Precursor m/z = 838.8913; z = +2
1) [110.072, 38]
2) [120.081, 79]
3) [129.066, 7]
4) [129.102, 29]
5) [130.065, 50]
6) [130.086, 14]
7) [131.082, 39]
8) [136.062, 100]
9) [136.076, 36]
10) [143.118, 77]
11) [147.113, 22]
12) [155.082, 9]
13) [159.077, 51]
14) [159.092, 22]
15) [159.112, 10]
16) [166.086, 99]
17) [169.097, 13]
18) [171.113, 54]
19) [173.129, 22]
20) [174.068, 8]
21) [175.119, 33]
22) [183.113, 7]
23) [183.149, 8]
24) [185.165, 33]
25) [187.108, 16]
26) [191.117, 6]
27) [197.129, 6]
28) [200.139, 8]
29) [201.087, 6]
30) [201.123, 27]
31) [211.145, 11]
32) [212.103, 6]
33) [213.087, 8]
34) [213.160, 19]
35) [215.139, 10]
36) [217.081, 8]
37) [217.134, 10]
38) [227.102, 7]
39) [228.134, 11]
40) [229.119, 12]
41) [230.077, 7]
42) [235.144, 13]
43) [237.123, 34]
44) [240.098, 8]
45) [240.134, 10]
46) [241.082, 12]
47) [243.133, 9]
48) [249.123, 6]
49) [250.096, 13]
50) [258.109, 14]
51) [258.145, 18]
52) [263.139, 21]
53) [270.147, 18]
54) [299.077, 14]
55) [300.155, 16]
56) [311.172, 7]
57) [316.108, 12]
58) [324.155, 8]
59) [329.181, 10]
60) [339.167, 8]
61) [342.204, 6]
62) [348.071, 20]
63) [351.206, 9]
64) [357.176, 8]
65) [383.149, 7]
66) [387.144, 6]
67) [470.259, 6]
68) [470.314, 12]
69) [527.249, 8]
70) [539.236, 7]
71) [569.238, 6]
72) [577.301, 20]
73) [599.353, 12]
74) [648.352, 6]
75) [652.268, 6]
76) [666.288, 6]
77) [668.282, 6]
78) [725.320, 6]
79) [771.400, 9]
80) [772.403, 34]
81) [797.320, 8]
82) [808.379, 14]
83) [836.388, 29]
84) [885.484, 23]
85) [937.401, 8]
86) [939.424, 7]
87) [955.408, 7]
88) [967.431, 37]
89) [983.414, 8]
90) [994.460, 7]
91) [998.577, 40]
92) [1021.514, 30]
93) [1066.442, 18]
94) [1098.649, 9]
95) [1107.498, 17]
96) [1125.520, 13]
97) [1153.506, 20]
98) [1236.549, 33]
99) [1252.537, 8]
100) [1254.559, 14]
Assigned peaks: 166.09 [y(1) +F]; 237.12 [y(2) +A]; 324.16 [y(3) +S]; 171.11 [b(2) +AV]; 300.16 [b(3) +E]; 836.39 [b(8)]; 967.43 [b(9) +M]; 1153.51 [b(10) +W]; 1254.56 [b(11) +T]; 1236.55 [b(11)-H2O]; 143.12 [a(2)]; 1125.52 [a(10)]; 240.13 [VSA-H2O internal]; 258.15 [VSA internal]; 383.15 [NHM internal]; 110.07 [immonium H]; 120.08 [immonium F]; 159.09 [immonium W]
Best candidate: AVEEGVNHMWTVSAF
Probability correct: 98%
Theoretical neutral mass: 1675.7664 Da
Error: +1.0 ppm
Explained intensity: 33%
Cleavages seen: 9 of 14
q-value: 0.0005
Precursor neutral mass: 1675.768 Da
Specificity: one end was not made by the enzyme
Order not shown by the fragments: A1-V2, E4-H8

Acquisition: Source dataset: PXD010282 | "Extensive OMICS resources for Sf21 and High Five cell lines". Species in the dataset: Spodoptera frugiperda and Trichoplusia ni. Recorded for this sample: strain: Sf21; material: cells; extract: tryptic peptides, high pH reversed-phase prefractionated; method: MaxQuant Andromeda peak list, HCD FTMS. Proteolytic enzyme: trypsin. Processing: isotope clusters collapsed and converted to charge 1; other peaks left as measured.